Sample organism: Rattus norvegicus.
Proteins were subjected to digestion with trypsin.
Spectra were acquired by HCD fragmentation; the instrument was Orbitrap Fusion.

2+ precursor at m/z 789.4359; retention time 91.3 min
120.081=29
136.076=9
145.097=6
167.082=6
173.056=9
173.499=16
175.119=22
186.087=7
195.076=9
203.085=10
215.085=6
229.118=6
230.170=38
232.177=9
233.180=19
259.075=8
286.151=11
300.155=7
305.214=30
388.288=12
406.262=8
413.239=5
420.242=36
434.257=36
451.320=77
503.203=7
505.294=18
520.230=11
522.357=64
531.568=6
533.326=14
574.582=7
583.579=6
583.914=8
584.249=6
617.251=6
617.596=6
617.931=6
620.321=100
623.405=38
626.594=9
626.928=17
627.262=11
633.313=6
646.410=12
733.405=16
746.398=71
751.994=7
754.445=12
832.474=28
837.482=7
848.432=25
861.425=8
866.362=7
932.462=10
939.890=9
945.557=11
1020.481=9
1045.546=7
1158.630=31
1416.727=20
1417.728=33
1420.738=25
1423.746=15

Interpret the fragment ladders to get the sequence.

The 2+ precursor at m/z 789.4359 corresponds to a neutral mass of 1576.857 Da.

y series | from C-terminus | start H2O + H+ (19.018):
y1 175.119: +156.101 = R
y? 520.230: +345.111 = unidentified residues
y? 633.313: +113.083 = L/I
y? 746.398: +113.085 = L/I
y? 861.425: +115.027 = D
y? 932.462: +71.037 = A
y? 1045.546: +113.084 = L/I
y? 1158.630: +113.084 = L/I
Delta mass, final y ion to intact peptide (MH+): 419.23 = D with the terminal +304.21

Reading from the N-terminal end, the b series starts at a proton (1.007):
b1 420.242: +419.235 = D with the terminal +304.21
b2 533.326: +113.084 = L/I
b3 646.410: +113.084 = L/I
b? 832.474: +186.064 = a gap, perhaps W, or A + D, or E + G
b? 945.557: +113.083 = L/I

Result: [TMTpro]-DLLADLL[gap 345.111]R, incomplete where a mass is shown. Mass does not tell L from I, so L stands for either.

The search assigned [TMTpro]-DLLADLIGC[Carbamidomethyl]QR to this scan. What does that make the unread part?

GC[Carbamidomethyl]Q accounts for the 345.111 gap (calc. 345.111).
Whole peptide: calculated 1576.857 Da, measured 1576.857.

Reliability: 0.99
Ion assignments:
175.119	y1
520.230	y4
633.313	y5
746.398	y6
861.425	y7
932.462	y8
1045.546	y9
1158.630	y10
420.242	b1
533.326	b2
646.410	b3
832.474	b5
945.557	b6
286.151	y2-NH3
503.203	y4-NH3
300.155	int(LAD)
413.239	int(LLAD)
305.214	cleaved tag